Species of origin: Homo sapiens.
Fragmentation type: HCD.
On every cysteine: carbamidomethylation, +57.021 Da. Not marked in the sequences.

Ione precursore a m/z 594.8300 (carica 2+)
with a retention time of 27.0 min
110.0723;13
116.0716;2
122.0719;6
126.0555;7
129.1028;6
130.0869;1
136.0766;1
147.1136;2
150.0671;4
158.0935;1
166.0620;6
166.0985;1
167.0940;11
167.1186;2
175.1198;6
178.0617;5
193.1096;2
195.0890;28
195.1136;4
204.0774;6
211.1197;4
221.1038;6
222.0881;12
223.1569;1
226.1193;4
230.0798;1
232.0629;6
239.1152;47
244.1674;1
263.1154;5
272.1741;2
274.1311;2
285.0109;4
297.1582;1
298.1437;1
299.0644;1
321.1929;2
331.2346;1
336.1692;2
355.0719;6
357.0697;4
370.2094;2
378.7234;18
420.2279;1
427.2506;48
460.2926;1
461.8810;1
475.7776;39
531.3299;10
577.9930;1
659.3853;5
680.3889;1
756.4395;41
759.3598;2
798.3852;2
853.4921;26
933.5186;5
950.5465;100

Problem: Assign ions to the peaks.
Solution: 110.07 is imm(H), 158.09 is y1-NH3, 167.12 is internal PP-CO, 175.12 is y1, 195.11 is internal PP, 211.12 is a2, 221.10 is b2-H2O, 226.12 is internal PQ, 239.12 is b2, 297.16 is internal PQA, 321.19 is y6-H2O++, 336.17 is b3, 370.21 is y7-NH3++, 378.72 is y7++, 420.23 is internal PPPQ, 427.25 is y8++, 460.29 is y4, 475.78 is y9++, 531.33 is y5, 659.39 is y6, 756.44 is y7, 853.49 is y8, 933.52 is y9-NH3, 950.55 is y9

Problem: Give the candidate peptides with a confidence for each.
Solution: THPPPQAALTR
Conf.: 0.99

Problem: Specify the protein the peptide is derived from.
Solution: Inhibin beta E chain (INHBE, P58166), residues 64 to 74.